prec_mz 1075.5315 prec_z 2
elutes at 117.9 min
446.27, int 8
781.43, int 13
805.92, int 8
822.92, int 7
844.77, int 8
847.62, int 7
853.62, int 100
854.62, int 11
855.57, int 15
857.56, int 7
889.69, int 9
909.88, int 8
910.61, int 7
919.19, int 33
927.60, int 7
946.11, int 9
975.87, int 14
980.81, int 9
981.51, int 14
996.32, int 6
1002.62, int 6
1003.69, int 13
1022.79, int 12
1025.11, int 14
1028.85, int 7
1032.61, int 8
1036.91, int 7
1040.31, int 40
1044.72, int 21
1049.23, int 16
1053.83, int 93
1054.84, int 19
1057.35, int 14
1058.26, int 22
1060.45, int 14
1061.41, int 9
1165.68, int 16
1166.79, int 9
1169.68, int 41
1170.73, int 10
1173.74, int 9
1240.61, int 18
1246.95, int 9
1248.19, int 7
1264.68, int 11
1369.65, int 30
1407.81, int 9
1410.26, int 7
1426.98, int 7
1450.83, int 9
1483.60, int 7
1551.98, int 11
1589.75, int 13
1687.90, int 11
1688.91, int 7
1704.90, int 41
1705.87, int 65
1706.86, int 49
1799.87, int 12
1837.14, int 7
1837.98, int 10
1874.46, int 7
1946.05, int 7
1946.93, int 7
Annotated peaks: 446.27 (y3 +WIK), 781.43 (y6 +GYD), 981.51 (y8 +AE), 1003.69 (y18²⁺), 927.60 (b9), 1169.68 (b11 +LE), 1240.61 (b12 +A), 1369.65 (b13 +E), 1589.75 (b15 +GY), 1704.90 (b16 +D), 946.11 (b17²⁺ +W), 1002.62 (b18²⁺ +I), 1170.73 (b11 13C)
Candidate peptides:
1. [Carbamidomethyl]-SGGAELAQRLEAEGYDWIK: 55%
Measured neutral mass: 2149.048 Da

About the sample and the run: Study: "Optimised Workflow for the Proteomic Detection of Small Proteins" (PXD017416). The sample was taken from Bacillus subtilis subsp. subtilis str. 168. Conditions of this sample: strain: 168 trp+; material: cells; extract: Lys-C digest; method: LTQ Orbitrap Elite, CID. Method used for fragmentation: CID. MS2 resolution: low (0.5 m/z tolerance).